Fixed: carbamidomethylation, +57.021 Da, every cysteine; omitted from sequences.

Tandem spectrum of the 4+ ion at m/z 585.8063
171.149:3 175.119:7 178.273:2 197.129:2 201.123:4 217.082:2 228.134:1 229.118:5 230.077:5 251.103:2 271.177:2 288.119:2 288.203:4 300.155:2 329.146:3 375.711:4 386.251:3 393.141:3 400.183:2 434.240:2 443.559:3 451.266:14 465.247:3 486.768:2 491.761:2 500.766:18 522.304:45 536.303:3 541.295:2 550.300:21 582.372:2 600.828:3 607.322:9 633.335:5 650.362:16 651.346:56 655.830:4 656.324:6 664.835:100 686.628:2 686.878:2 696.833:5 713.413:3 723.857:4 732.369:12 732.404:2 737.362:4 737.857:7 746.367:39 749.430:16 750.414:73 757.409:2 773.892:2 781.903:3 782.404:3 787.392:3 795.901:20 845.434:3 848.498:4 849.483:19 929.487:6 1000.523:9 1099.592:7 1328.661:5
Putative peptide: TKRPVMSEAVNDYVVQ(deam)AYIR
Confidence: 0.99
Alternatives: n/a
Chemical formula: C103H166N28O32S; Calculated monoisotopic mass: 2339.1944 Da; Error: +0.7 ppm; Protein's organism: Saccharomyces cerevisiae; Precursor neutral mass: 2339.196 Da
Labelled peaks: 175.119 (y1) | 288.203 (y2) | 451.266 (y3) | 522.304 (y4) | 651.346 (y5) | 750.414 (y6) | 375.711 (y6^2) | 849.483 (y7) | 386.251 (b3) | 582.372 (b5) | 713.413 (b6) | 929.487 (b8) | 465.247 (b8^2) | 1000.523 (b9) | 500.766 (b9^2) | 1099.592 (b10) | 550.300 (b10^2) | 607.322 (b11^2) | 1328.661 (b12) | 664.835 (b12^2) | 443.559 (b12^3) | 746.367 (b13^2) | 795.901 (b14^2) | 845.434 (b15^2) | 271.177 (y2-17) | 434.240 (y3-17) | 491.761 (b9-18^2) | 541.295 (b10-18^2) | 655.830 (b12-18^2) | 656.324 (b12-17^2) | 737.362 (b13-18^2) | 737.857 (b13-17^2) | 787.392 (b14-17^2) | 197.129 (int(PV)) | 201.123 (int(VQ(deam)-28)) | 217.082 (int(SE)) | 229.118 (int(VQ(deam))) | 230.077 (int(ND)) | 288.119 (int(SEA)) | 300.155 (int(EAV)) | 329.146 (int(VND)) | 393.141 (int(NDY)) | 400.183 (int(AVND))

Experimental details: The material is from Saccharomyces cerevisiae. Sample conditions: run type: fraction series; material: purified MCM2-7 double hexamer-Sld3/Sld7 protein complex; treatment: BS3 crosslinking; dose: 5 mM BS3; extract: tryptic peptides, size exclusion enriched crosslinked peptides; fraction: SEC fraction 9. Peptides were generated by digestion with trypsin. Instrument: Orbitrap Fusion Lumos.